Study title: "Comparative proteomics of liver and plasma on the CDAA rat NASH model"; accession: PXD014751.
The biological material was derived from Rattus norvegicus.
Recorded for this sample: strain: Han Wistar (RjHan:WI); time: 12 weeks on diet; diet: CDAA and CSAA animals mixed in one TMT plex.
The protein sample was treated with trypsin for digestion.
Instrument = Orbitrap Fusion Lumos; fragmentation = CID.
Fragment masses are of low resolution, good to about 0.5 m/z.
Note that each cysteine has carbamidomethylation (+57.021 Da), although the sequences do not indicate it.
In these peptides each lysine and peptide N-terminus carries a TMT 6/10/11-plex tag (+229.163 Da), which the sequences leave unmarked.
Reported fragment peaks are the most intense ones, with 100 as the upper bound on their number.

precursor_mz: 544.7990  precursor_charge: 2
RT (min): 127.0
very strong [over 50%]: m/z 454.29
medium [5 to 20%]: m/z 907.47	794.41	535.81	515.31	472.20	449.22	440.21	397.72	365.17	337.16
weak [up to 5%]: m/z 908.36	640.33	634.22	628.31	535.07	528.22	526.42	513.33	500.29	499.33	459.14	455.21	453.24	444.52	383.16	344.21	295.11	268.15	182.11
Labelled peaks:
y1 182.11
y2 295.11
y4 449.22
b1 344.21
b2 472.20
b4 640.33
b6 794.41
b7 907.47
b2-H2O 454.29
a3 515.31
p-H2O++ 535.81
b7 M+1 908.36
Putative peptide: NQAPPGLY - 99%
Calculated monoisotopic mass: 1087.5865 Da
Explained intensity: 78%
Bonds covered: 5 of 7
From protein: Argininosuccinate synthase (Ass1, P09034)
Protein's organism: Rattus norvegicus
Neutral mass: 1087.583 Da
Cleavage: one end was not made by the enzyme
Residues whose order the peaks leave open: A3-P4, P5-G6